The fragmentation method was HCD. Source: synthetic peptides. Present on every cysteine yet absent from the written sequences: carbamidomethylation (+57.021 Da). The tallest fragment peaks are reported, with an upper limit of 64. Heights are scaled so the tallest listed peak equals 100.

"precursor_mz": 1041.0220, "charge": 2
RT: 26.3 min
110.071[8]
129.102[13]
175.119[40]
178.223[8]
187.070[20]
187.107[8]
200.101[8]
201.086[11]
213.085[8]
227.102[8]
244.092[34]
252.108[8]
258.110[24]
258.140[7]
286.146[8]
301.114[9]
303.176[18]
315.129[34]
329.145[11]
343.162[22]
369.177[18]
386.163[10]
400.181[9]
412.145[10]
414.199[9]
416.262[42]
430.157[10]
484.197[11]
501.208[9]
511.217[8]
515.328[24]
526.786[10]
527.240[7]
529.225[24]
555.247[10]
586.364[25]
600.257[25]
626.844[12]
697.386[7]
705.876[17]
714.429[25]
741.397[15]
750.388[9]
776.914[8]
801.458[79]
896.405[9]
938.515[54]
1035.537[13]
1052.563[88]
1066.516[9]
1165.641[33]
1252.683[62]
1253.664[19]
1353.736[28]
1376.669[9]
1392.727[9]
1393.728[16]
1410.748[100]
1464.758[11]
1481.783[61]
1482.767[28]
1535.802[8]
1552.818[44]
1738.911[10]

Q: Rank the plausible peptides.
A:
  ADVGGEAAGTSINHSQAVLQR (firm)

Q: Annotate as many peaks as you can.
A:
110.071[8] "Imm-H"
129.102[13] "?"
175.119[40] "y1"
178.223[8] "?"
187.070[20] "b2"
187.107[8] "?"
200.101[8] "internal QA"
201.086[11] "internal EA"
213.085[8] "?"
227.102[8] "?"
244.092[34] "internal GGE"
252.108[8] "internal NH"
258.110[24] "internal GEA"
258.140[7] "a3"
286.146[8] "y2-NH3"
301.114[9] "?"
303.176[18] "y2"
315.129[34] "internal GGEA"
329.145[11] "internal DVGG"
343.162[22] "b4"
369.177[18] "?"
386.163[10] "?"
400.181[9] "b5"
412.145[10] "?"
414.199[9] "?"
416.262[42] "y3"
430.157[10] "?"
484.197[11] "?"
501.208[9] "?"
511.217[8] "b6-H2O"
515.328[24] "y4"
526.786[10] "?"
527.240[7] "?"
529.225[24] "b6"
555.247[10] "?"
586.364[25] "y5"
600.257[25] "b7"
626.844[12] "y11++"
697.386[7] "?"
705.876[17] "y13++"
714.429[25] "y6"
741.397[15] "y14++"
750.388[9] "?"
776.914[8] "y15++"
801.458[79] "y7"
896.405[9] "?"
938.515[54] "y8"
1035.537[13] "y9-NH3"
1052.563[88] "y9"
1066.516[9] "?"
1165.641[33] "y10"
1252.683[62] "y11"
1253.664[19] "?"
1353.736[28] "y12"
1376.669[9] "?"
1392.727[9] "y13-H2O"
1393.728[16] "y13-NH3"
1410.748[100] "y13"
1464.758[11] "y14-NH3"
1481.783[61] "y14"
1482.767[28] "?"
1535.802[8] "y15-NH3"
1552.818[44] "y15"
1738.911[10] "y17"

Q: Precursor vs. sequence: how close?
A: With a calculated m/z of 1041.0221, the error comes to -0.1 ppm.